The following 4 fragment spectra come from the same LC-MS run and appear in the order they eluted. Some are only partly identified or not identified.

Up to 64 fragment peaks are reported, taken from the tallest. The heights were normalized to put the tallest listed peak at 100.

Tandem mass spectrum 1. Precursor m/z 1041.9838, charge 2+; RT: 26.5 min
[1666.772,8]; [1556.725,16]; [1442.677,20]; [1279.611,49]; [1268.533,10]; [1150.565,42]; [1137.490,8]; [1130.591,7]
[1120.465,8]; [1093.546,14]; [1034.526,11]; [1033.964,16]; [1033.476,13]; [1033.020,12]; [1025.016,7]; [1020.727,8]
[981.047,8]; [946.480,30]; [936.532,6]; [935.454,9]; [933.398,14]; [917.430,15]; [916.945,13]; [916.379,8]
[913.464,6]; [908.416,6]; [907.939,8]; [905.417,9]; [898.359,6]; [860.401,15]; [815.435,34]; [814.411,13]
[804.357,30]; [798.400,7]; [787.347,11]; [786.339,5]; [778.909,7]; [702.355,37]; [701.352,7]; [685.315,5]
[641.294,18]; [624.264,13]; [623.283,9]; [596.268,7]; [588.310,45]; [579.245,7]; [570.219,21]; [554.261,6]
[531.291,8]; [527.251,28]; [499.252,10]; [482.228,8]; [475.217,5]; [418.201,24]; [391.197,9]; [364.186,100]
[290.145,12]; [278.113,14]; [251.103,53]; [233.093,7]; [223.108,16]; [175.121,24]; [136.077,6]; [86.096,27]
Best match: unassigned

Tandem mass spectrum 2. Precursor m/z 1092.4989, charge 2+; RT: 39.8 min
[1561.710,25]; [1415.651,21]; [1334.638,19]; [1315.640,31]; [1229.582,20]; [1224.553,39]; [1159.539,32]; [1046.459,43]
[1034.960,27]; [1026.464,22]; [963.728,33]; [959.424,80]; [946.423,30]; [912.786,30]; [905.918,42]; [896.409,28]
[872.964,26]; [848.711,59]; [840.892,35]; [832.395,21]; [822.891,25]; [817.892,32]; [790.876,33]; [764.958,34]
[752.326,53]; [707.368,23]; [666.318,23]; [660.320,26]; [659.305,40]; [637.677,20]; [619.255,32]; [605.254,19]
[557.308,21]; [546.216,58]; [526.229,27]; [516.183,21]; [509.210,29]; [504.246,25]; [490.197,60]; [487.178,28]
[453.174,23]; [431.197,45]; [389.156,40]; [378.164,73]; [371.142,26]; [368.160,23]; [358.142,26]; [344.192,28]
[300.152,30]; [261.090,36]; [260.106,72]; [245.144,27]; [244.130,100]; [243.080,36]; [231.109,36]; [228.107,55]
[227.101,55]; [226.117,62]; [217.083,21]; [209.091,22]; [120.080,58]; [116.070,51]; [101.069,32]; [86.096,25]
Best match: not identified

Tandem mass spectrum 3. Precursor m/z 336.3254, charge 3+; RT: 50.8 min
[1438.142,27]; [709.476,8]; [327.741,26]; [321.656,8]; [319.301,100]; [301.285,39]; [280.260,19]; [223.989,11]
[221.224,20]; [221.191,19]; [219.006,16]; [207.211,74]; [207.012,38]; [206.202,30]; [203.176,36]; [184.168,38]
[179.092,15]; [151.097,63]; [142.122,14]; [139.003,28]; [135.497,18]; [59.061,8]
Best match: no confident match

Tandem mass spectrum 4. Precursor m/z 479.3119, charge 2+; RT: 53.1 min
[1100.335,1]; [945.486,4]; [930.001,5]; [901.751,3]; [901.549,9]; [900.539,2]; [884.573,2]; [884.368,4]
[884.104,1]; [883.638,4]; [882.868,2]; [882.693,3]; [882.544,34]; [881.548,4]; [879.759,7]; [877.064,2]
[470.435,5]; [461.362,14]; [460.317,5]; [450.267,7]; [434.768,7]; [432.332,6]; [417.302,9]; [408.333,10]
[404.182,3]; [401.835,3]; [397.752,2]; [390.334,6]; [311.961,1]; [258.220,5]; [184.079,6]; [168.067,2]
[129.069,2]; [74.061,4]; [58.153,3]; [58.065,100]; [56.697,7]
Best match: none found

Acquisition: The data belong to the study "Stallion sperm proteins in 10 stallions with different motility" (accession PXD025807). Sample origin: Equus caballus. Conditions of this sample: material: spermatozoa; method: reversed-phase UHPLC, positive ESI, Q-TOF, auto MS/MS, label-free. Proteins were proteolysed with trypsin. The data were collected using CID fragmentation.